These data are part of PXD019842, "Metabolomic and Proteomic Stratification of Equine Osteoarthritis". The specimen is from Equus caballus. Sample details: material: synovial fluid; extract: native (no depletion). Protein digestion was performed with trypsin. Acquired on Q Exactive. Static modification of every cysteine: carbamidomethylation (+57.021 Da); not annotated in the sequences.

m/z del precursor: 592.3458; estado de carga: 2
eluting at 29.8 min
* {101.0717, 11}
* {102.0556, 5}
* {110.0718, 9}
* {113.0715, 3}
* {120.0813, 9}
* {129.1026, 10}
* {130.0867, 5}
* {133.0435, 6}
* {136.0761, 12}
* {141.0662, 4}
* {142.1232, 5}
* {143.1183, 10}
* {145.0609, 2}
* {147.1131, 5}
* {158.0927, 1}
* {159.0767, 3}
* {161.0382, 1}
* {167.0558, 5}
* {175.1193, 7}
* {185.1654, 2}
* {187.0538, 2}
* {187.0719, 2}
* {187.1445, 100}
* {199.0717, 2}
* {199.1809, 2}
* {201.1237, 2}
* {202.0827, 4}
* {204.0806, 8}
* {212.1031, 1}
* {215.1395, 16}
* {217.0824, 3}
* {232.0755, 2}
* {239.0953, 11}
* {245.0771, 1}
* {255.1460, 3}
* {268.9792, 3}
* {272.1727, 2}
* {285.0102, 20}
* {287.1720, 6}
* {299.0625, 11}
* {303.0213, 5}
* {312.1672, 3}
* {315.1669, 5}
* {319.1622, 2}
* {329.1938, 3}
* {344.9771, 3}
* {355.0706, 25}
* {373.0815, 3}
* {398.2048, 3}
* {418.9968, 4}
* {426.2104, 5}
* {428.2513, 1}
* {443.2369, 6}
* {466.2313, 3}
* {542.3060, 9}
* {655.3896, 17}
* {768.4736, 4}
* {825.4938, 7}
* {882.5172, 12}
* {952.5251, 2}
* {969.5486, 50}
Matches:
  TLSGGIIVNGPR, probability 99%
Modified residues: none | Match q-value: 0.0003 | Protein: Guanylate binding protein 1 (GBP1, F7D8W6) | Precursor neutral mass: 1182.677 Da | Residues the ladder does not order: T1-L2
Annotated peaks:
* {101.0717, 11} (none)
* {102.0556, 5} (none)
* {110.0718, 9} (none)
* {113.0715, 3} (none)
* {120.0813, 9} (none)
* {129.1026, 10} (none)
* {130.0867, 5} (none)
* {133.0435, 6} (none)
* {136.0761, 12} (none)
* {141.0662, 4} (none)
* {142.1232, 5} (none)
* {143.1183, 10} (none)
* {145.0609, 2} (SG internal)
* {147.1131, 5} (none)
* {158.0927, 1} (y1-NH3)
* {159.0767, 3} (none)
* {161.0382, 1} (none)
* {167.0558, 5} (none)
* {175.1193, 7} (y1)
* {185.1654, 2} (none)
* {187.0538, 2} (none)
* {187.0719, 2} (none)
* {187.1445, 100} (a2)
* {199.0717, 2} (none)
* {199.1809, 2} (none)
* {201.1237, 2} (LS internal)
* {202.0827, 4} (SGG internal)
* {204.0806, 8} (none)
* {212.1031, 1} (none)
* {215.1395, 16} (b2)
* {217.0824, 3} (none)
* {232.0755, 2} (none)
* {239.0953, 11} (none)
* {245.0771, 1} (none)
* {255.1460, 3} (y2-NH3)
* {268.9792, 3} (none)
* {272.1727, 2} (y2)
* {285.0102, 20} (none)
* {287.1720, 6} (none)
* {299.0625, 11} (none)
* {303.0213, 5} (none)
* {312.1672, 3} (y3-NH3)
* {315.1669, 5} (LSGG internal)
* {319.1622, 2} (none)
* {329.1938, 3} (y3)
* {344.9771, 3} (none)
* {355.0706, 25} (none)
* {373.0815, 3} (none)
* {398.2048, 3} (b5-H2O)
* {418.9968, 4} (none)
* {426.2104, 5} (y4-NH3)
* {428.2513, 1} (none)
* {443.2369, 6} (y4)
* {466.2313, 3} (none)
* {542.3060, 9} (y5)
* {655.3896, 17} (y6)
* {768.4736, 4} (y7)
* {825.4938, 7} (y8)
* {882.5172, 12} (y9)
* {952.5251, 2} (y10-NH3)
* {969.5486, 50} (y10)